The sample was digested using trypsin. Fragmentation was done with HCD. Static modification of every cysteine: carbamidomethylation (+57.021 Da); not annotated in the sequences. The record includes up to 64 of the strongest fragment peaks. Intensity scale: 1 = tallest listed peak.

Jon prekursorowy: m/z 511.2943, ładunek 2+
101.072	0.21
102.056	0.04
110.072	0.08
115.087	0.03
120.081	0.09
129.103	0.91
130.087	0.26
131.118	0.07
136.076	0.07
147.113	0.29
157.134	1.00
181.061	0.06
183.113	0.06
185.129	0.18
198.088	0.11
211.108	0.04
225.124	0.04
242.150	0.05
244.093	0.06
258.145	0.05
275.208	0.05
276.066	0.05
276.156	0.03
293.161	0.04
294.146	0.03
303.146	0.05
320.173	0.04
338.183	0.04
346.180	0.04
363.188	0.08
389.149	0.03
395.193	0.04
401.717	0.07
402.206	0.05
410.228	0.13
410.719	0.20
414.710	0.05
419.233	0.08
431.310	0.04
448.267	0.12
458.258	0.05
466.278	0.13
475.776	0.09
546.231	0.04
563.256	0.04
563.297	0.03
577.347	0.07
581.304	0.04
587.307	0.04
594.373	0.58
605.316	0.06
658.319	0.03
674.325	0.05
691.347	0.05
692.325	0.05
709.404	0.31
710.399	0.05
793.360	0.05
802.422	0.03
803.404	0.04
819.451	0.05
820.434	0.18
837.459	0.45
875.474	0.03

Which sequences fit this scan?
- ALQDYRKK: 0.99

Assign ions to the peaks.
immonium Q	101.072
y1-H2O	129.103
y1-NH3	130.087
immonium Y	136.076
y1	147.113
a2	157.134
b2	185.129
int(LQ)	242.150
int(QD)	244.093
y2	275.208
int(YR)	320.173
y6-H2O^2	410.228
y6-NH3^2	410.719
y6^2	419.233
y3	431.310
int(YRK)	448.267
y7^2	475.776
int(QDYR)	563.256
int(DYRK)	563.297
y4-NH3	577.347
y4	594.373
y5	709.404
y6-H2O	819.451
y6-NH3	820.434
y6	837.459
b7	875.474